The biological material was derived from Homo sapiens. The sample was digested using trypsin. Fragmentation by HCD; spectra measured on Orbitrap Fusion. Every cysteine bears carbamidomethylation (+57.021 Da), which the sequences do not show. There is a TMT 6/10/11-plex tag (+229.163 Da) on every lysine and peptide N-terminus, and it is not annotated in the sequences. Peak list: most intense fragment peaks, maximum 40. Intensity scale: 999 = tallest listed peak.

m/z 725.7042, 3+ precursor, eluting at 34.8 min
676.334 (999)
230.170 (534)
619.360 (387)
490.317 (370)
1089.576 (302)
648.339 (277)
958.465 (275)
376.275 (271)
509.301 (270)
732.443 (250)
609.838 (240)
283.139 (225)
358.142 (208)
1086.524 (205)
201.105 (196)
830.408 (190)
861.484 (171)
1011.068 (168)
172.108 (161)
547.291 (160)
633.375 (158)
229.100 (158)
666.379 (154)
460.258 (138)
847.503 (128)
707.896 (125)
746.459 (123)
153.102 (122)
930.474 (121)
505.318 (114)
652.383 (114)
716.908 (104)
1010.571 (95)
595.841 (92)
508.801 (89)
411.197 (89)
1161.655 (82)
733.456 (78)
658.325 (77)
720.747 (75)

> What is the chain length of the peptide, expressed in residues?
15 amino acid residues.

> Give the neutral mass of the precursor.
The expression (m/z − 1.00728) × 3 evaluates to 2174.091 Da.

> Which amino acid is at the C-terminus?
K = lysine.

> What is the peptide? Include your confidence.
1) TESEPGQQPMELENK | high

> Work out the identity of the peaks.
* 376.275 = y1
* 490.317 = y2
* 619.360 = y3
* 732.443 = y4
* 861.484 = y5
* 1089.576 = y7
* 460.258 = b2
* 547.291 = b3
* 676.334 = b4
* 830.408 = b6
* 958.465 = b7
* 1086.524 = b8
* 658.325 = b4-18
* 648.339 = a4
* 930.474 = a7
* 201.105 = internal-PM-28
* 229.100 = internal-PM
* 283.139 = internal-PGQ
* 358.142 = internal-PME
* 411.197 = internal-PGQQ
* 230.170 = cleaved tag

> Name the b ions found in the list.
b2, b3, b4, b6, b7 and b8.